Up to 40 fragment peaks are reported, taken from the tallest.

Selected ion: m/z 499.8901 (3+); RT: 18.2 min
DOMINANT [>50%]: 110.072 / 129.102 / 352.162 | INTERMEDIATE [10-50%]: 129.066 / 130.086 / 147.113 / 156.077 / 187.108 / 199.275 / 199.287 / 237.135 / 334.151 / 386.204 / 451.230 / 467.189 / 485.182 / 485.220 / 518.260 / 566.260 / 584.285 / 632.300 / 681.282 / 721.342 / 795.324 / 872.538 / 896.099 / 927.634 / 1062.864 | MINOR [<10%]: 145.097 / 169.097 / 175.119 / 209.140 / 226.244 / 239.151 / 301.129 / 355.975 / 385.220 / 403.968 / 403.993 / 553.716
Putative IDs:
1. DVHVDDNANDQQK	confident
Precursor error: -0.5 ppm
Species: Schistosoma mansoni
Ions assigned: 110.072 Imm-H; 129.102 y1-H2O+; 130.086 y1-NH3+; 147.113 y1+; 187.108 a2+; 209.140 internal VH-CO; 237.135 internal VH; 334.151 b3-H2O+; 352.162 b3+; 385.220 y3-H2O+; 386.204 y3-NH3+; 451.230 b4+; 467.189 internal HVDD; 518.260 y4+; 566.260 b5+; 632.300 y5+; 681.282 b6+; 795.324 b7+

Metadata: Sample source (organism): Schistosoma mansoni. Conditions of this sample: material: esophageal fragment; time: adult, 45 days after mouse infection. Cleavage enzyme: trypsin.